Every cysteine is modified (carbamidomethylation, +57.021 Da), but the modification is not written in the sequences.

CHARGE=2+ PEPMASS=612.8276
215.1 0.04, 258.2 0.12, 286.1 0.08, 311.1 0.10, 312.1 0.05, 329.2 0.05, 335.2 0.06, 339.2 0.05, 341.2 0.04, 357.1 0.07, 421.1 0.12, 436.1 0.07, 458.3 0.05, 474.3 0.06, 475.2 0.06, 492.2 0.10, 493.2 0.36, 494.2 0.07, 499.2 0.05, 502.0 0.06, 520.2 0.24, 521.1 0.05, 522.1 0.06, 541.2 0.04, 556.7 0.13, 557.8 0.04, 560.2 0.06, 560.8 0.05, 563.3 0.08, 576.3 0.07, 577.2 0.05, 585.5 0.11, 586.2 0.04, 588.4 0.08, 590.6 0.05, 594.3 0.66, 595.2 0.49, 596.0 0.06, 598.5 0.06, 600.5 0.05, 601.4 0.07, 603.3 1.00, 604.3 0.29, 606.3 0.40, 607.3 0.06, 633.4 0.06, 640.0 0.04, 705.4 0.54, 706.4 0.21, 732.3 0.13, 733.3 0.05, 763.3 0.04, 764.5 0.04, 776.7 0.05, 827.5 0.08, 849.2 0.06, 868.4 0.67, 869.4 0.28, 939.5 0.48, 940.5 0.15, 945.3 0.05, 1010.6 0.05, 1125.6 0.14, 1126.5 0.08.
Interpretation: VN(+0.98)AAYVIGTSTK
Certainty: 99%
Chemical formula: C54H89N13O19; Calculated mass: 1223.6398 Da; Precursor mass error: +0.7 ppm; Intensity explained: 64%; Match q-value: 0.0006; Source protein: Uncharacterized protein (CHLRE_01g011000v5, A8HP90); Species: Chlamydomonas reinhardtii; Residues the ladder does not order: S10-K12
Peaks accounted for:
- 603.3: precursor-H2O++
- 868.4: y8
- 705.4: y7
- 939.5: y9
- 606.3: y6
- 493.2: y5
- 869.4: y8 13C
- 520.2: b5
- 706.4: y7 13C
- 940.5: y9 13C
- 1125.6: y11
- 732.3: b7
- 258.2: a3
- 492.2: a5
- 1126.5: y11 13C
- 563.3: y11++
- 588.4: y6-H2O
- 286.1: b3
- 494.2: y5 13C
- 436.1: y4
- 601.4: b6-H2O
- 357.1: b4
- 607.3: y6 13C
- 335.2: y3
- 329.2: a4
- 521.1: b5 13C
- 733.3: b7 13C
- 1010.6: y10
- 339.2: b4-H2O
- 215.1: b2

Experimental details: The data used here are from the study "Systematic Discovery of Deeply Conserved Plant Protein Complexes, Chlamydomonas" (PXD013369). The material is from Chlamydomonas reinhardtii. The sample: run type: fraction series; strain: UTEX 2337 (cell wall-less); material: whole cells; extract: nuclear extract (CelLytic PN kit); method: size exclusion fractionation (BioSep-SEC-s4000), Orbitrap Fusion; fraction: 14. Peptides were produced with trypsin as the protease. Expect fragment mass errors of up to 0.5 m/z.